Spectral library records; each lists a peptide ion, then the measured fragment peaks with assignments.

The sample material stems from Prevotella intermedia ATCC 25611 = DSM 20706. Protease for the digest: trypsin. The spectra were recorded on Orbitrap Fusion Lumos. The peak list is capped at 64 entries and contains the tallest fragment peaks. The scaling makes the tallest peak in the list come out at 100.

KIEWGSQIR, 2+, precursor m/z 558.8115
84.080, int 33 imm. K-NH3;
86.096, int 11 imm. L/I;
101.107, int 8 a(1);
110.071, int 7;
124.039, int 4;
129.102, int 96;
130.086, int 4;
132.077, int 5;
136.076, int 12;
147.113, int 10;
156.077, int 3;
158.092, int 5 y(1)-NH3;
159.092, int 3 imm. W;
175.119, int 17 y(1);
178.243, int 3;
187.144, int 4;
188.037, int 3;
195.113, int 3;
197.165, int 18;
205.064, int 3;
213.123, int 6;
214.191, int 4 a(2);
215.139, int 4 internal IE-CO;
224.176, int 5 b(2)-H2O;
225.099, int 2;
225.160, int 5 b(2)-NH3;
226.082, int 5;
227.081, int 7;
242.186, int 10 b(2);
243.109, int 8;
243.134, int 3 internal IE;
253.093, int 2;
270.160, int 3;
273.119, int 2 internal GSQ;
288.203, int 3 y(2);
304.161, int 6;
310.176, int 3;
325.223, int 3;
353.218, int 7 b(3)-H2O;
354.202, int 3 b(3)-NH3;
371.229, int 6 b(3);
407.230, int 3;
430.201, int 4;
503.294, int 4 y(4);
520.237, int 9;
549.811, int 3 prec-H2O++;
550.299, int 5 prec-NH3++;
561.318, int 13;
585.301, int 2;
633.320, int 16;
729.369, int 3 y(6)-NH3;
746.394, int 51 y(6);
796.372, int 2;
817.379, int 2;
835.393, int 5;
851.389, int 2;
857.427, int 10 y(7)-H2O;
859.396, int 15;
875.436, int 100 y(7);
930.539, int 3;
956.406, int 3;
988.520, int 41 y(8);
998.504, int 3;
999.505, int 4
Reliability: firm

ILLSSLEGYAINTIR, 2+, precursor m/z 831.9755
120.081, int 3;
136.076, int 3 imm. Y;
173.128, int 7 internal LS-CO;
175.119, int 16 y(1);
178.241, int 7;
183.113, int 2 internal LS-H2O;
199.180, int 67 a(2);
201.123, int 12 internal LS;
227.175, int 95 b(2);
243.134, int 4 internal LE;
252.134, int 5;
269.186, int 3;
270.145, int 20 internal LSS-H2O;
271.176, int 2 y(2)-NH3;
288.156, int 7 internal LSS;
288.203, int 6 y(2);
295.238, int 5;
296.197, int 8 internal LLS-H2O;
314.207, int 7 internal LLS;
330.166, int 3 internal SLE;
340.259, int 14 b(3);
355.234, int 4;
356.217, int 3;
365.219, int 6;
373.244, int 3;
382.271, int 3;
383.229, int 20;
389.251, int 5 y(3);
399.187, int 4;
401.240, int 8 internal LLSS;
409.281, int 8 b(4)-H2O;
417.199, int 5 internal SSLE;
425.239, int 2;
427.291, int 4 b(4);
451.294, int 2;
468.318, int 2;
478.303, int 5;
486.268, int 6 y(4)-NH3;
486.330, int 3 a(5);
496.313, int 8 b(5)-H2O;
503.294, int 19 y(4);
512.274, int 3;
514.324, int 7 b(5);
530.283, int 4;
609.398, int 2 b(6)-H2O;
616.379, int 18 y(5);
643.366, int 3;
687.415, int 36 y(6);
708.322, int 2;
850.478, int 22 y(7);
890.478, int 3 y(8)-NH3;
907.500, int 100 y(8);
1018.529, int 6 y(9)-H2O;
1036.542, int 88 y(9);
1149.626, int 35 y(10);
1218.649, int 3 y(11)-H2O;
1236.658, int 44 y(11);
1287.668, int 3;
1305.682, int 5 y(12)-H2O;
1306.676, int 5 y(12)-H2O 13C;
1323.689, int 81 y(12);
1418.764, int 5 y(13)-H2O;
1436.772, int 37 y(13);
1549.856, int 3 y(14)
Reliability: firm

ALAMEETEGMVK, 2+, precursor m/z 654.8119
96.349, int 7;
96.694, int 4;
97.039, int 4;
99.019, int 5;
104.052, int 7 imm. M;
113.348, int 6;
118.523, int 7;
120.080, int 12;
120.766, int 6;
127.087, int 9;
127.311, int 7;
129.102, int 13 y(1)-H2O;
136.075, int 21;
147.113, int 12 y(1);
148.742, int 8;
153.131, int 8;
157.133, int 100 a(2);
167.698, int 8;
175.090, int 19 internal AM-CO;
178.245, int 19;
185.128, int 81 b(2);
203.085, int 13 internal AM;
246.181, int 11 y(2);
256.166, int 41 b(3);
261.091, int 9 internal ME;
284.124, int 9;
290.096, int 10;
434.242, int 17 y(4);
482.635, int 12;
504.261, int 11;
517.517, int 10;
534.219, int 10;
613.051, int 12;
664.331, int 23 y(6);
685.483, int 10;
730.280, int 10;
744.365, int 31;
793.375, int 39 y(7);
917.538, int 11;
922.419, int 72 y(8);
1031.527, int 11;
1053.460, int 46 y(9);
1124.492, int 58 y(10)
Reliability: firm

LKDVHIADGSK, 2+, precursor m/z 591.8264
88.793, int 3;
90.000, int 4;
93.851, int 3;
94.724, int 4;
94.727, int 5;
105.058, int 5;
116.266, int 5;
123.425, int 6;
129.102, int 100 y(1)-H2O;
130.086, int 7 y(1)-NH3;
134.719, int 5;
141.018, int 6;
142.879, int 6;
147.112, int 18 y(1);
147.475, int 7;
154.330, int 6;
176.149, int 7;
180.653, int 7;
215.138, int 7;
239.068, int 10;
242.186, int 13 b(2);
274.188, int 9;
285.165, int 7;
291.166, int 26 y(3);
352.162, int 11 internal DVH;
357.212, int 13 b(3);
371.193, int 11;
406.190, int 9 y(4);
477.230, int 32 y(5);
535.286, int 32 y(10)++;
545.573, int 7;
556.341, int 8;
604.307, int 12;
651.311, int 9;
683.501, int 8;
727.374, int 35 y(7);
826.443, int 19 y(8);
828.421, int 13;
846.431, int 29;
892.490, int 11 b(8);
941.467, int 77 y(9);
956.480, int 13
Reliability: firm